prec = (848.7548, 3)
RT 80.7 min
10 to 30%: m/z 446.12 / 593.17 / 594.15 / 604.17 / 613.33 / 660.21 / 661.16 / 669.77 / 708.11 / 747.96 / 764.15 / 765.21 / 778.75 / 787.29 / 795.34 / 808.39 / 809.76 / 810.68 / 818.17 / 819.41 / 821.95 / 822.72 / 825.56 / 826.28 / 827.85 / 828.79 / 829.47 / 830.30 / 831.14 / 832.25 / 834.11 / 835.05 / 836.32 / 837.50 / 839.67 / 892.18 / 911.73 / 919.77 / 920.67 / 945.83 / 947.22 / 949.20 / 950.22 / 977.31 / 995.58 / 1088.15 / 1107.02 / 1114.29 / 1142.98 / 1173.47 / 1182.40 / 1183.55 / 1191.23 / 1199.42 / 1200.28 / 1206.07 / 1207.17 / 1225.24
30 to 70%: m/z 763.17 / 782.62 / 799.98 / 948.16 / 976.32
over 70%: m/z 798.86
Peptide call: FGNIEM[+15.9949]SPSAGVLNYGQGLFEGLK
Match probability: 0.99
Other candidates: none found
Chemical formula: C114H174N28O36S; Error: +2.3 ppm; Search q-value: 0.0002
Assigned peaks: y(4) = 446.12 | y(5) = 593.17 | y(5)+i = 594.15 | b(13)^2 = 660.21 | y(12)^2 = 669.77 | b(6) = 708.11 | y(14)^2 = 747.96 | y(7) = 763.17 | b(15)^2 = 798.86 | b(8) = 892.18 | b(18)^2 = 919.77 | y(9) = 948.16 | y(9)+i = 949.20 | b(19)^2 = 976.32 | b(21)^2 = 1114.29 | b(22)^2 = 1142.98 | b(23)^2 or y(23)^2 = 1199.42

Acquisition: Digestion protease: trypsin. Fragmentation: CID. MS2 resolution: low (0.5 m/z tolerance).